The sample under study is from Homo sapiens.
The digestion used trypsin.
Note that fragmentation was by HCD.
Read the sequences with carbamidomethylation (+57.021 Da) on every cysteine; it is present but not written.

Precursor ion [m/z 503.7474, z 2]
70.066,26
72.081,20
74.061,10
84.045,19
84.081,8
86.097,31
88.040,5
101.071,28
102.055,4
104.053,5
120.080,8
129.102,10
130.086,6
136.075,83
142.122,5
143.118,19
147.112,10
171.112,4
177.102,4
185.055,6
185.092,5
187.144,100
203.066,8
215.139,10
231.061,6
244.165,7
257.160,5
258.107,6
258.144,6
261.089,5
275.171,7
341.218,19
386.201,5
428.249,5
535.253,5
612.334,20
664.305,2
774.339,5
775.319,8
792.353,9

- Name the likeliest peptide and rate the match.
  TIQEMQ[Deamidated]QK
ID confidence: 98%

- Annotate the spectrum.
  74.061 is a1+ | 84.045 is immonium E-H2O | 84.081 is immonium K-NH3 | 86.097 is immonium L/I | 101.071 is immonium Q | 102.055 is immonium E | 104.053 is immonium M | 129.102 is y1-H2O+ | 130.086 is y1-NH3+ | 147.112 is y1+ | 187.144 is a2+ | 215.139 is b2+ | 257.160 is y2-H2O+ | 258.144 is y2-NH3+ | 275.171 is y2+ | 386.201 is y3-H2O+ | 535.253 is y4+ | 774.339 is y6-H2O+ | 792.353 is y6+

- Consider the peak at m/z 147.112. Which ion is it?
  m/z 147.112 is assigned as y1+, that is, the last residue (K), charge 1+.

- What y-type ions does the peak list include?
  y1, y2, y4 and y6.